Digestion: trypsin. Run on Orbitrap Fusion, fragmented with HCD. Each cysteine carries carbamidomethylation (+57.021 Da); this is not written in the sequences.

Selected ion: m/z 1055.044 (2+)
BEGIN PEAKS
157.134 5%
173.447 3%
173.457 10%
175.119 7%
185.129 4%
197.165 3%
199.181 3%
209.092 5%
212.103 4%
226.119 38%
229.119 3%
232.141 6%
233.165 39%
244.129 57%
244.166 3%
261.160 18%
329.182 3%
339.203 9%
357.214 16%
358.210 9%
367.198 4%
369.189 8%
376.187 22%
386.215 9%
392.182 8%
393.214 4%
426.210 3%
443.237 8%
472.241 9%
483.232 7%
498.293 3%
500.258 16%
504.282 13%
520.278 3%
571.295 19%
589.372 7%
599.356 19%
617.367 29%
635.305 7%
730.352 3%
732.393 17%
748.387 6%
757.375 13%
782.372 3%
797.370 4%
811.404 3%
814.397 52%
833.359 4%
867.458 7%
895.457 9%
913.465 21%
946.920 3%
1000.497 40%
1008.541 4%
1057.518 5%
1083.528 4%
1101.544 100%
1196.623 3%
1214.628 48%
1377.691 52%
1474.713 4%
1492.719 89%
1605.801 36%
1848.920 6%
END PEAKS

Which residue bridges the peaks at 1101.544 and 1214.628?
A residue mass of 113.084, that of leucine or isoleucine (L/I), matches the observed gap of 113.084.

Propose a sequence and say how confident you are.
FIDKIDYITSVGWAGGPGGR (0.99)

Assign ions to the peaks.
175.119 -> y1 | 212.103 -> GGP internal | 229.119 -> ID internal | 232.141 -> y2 | 233.165 -> a2 | 244.129 -> DK internal | 261.160 -> b2 | 357.214 -> IDK internal | 369.189 -> y4-NH3 | 376.187 -> b3 | 386.215 -> y4 | 392.182 -> IDY internal | 426.210 -> y5-NH3 | 443.237 -> y5 | 472.241 -> DKID internal | 483.232 -> y6-NH3 | 500.258 -> y6 | 504.282 -> b4 | 520.278 -> KIDY internal | 571.295 -> y7 | 589.372 -> a5 | 599.356 -> b5-H2O | 617.367 -> b5 | 732.393 -> b6 | 757.375 -> y8 | 797.370 -> y9-NH3 | 814.397 -> y9 | 867.458 -> y17++ | 895.457 -> b7 | 913.465 -> y10 | 1000.497 -> y11 | 1008.541 -> b8 | 1083.528 -> y12-H2O | 1101.544 -> y12 | 1196.623 -> b10 | 1214.628 -> y13 | 1377.691 -> y14 | 1474.713 -> y15-H2O | 1492.719 -> y15 | 1605.801 -> y16 | 1848.920 -> y18

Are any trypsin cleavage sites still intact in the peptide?
1 altogether: after K4.

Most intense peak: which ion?
Ion: y12. m/z: 1101.544. Corresponds to the last 12 residues (TSVGWAGGPGGR), charge 1+.

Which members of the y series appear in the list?
y1, y2, y4, y5, y6, y7, y8, y9, y10, y11, y12, y13, y14, y15, y16, y17 and y18.

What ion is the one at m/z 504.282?
m/z 504.282 corresponds to b4, i.e. the first 4 residues (FIDK), charge 1+.